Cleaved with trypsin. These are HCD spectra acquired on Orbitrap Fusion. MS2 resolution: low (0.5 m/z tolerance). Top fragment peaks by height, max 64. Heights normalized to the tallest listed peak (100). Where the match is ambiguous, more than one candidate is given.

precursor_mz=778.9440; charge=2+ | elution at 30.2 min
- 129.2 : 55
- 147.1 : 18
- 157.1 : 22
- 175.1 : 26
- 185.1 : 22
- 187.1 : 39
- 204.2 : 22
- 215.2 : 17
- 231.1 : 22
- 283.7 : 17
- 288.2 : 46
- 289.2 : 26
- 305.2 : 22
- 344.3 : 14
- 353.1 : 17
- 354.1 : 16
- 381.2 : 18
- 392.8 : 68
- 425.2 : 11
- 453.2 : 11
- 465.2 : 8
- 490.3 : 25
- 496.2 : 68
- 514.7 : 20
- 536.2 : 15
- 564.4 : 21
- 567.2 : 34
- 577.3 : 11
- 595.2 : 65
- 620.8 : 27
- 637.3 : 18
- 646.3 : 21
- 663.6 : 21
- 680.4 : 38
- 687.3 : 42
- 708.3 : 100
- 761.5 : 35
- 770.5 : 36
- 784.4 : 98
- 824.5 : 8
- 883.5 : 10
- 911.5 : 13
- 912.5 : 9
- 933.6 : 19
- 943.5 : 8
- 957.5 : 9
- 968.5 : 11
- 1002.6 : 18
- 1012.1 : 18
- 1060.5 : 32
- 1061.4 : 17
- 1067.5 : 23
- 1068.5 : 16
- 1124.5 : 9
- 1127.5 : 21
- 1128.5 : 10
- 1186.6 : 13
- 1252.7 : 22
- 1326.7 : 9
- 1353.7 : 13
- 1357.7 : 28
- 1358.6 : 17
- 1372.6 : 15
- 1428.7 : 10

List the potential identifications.
AISVGDRIVGVGQTGK
Est. probability: 0.98
Other candidates: none in contention

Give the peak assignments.
129.2: y1-H2O
147.1: y1
157.1: a2
185.1: b2
187.1: y2-NH3
204.2: y2
288.2: y3-NH3
305.2: y3
490.3: y5
646.3: y7
687.3: y14++
883.5: a9
911.5: b9
912.5: b9 M+1
968.5: b10
1067.5: b11
1068.5: b11 M+1
1186.6: y12
1252.7: b13
1353.7: b14
1372.6: y14

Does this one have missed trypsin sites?
1, on the C-terminal side of R7.

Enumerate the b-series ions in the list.
b2, b9, b10, b11, b13 and b14.

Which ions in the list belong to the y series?
y1, y2, y3, y5, y7, y12 and y14.

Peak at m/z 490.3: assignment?
The annotation at m/z 490.3 is y5, which stands for the last 5 residues (GQTGK), charge 1+.